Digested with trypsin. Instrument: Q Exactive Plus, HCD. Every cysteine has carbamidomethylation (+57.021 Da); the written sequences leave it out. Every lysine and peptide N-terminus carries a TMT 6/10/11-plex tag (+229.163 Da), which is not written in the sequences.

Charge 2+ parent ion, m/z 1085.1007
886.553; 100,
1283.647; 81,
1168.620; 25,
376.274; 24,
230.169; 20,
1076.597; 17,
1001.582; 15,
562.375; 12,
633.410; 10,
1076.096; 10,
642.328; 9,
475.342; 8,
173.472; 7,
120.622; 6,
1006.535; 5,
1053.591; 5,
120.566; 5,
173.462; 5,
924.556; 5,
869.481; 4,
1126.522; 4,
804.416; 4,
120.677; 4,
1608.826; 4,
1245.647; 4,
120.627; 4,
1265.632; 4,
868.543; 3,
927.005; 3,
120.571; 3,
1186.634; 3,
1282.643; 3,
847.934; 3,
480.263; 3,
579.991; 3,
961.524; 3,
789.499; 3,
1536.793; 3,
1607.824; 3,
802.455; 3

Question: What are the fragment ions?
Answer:
886.553: y7
1283.647: b7
1168.620: b6
376.274: y1
230.169: whole tag
1076.597: precursor-H2O²⁺ 13C
1001.582: y8
562.375: y3
633.410: y4
1076.096: precursor-H2O²⁺
642.328: b7²⁺
475.342: y2
1053.591: b5
924.556: b4
804.416: b11²⁺
1608.826: b11 13C
1245.647: y10
1265.632: b7-H2O
868.543: y7-H2O
927.005: y13²⁺
847.934: b12²⁺
480.263: b2
789.499: y6
1536.793: b10
1607.824: b11

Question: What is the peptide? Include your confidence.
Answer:
1) SYSKEDDPGVASVK: 0.99

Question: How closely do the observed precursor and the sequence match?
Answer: By calculation the m/z is 1085.1040, which means an error of -3.0 ppm.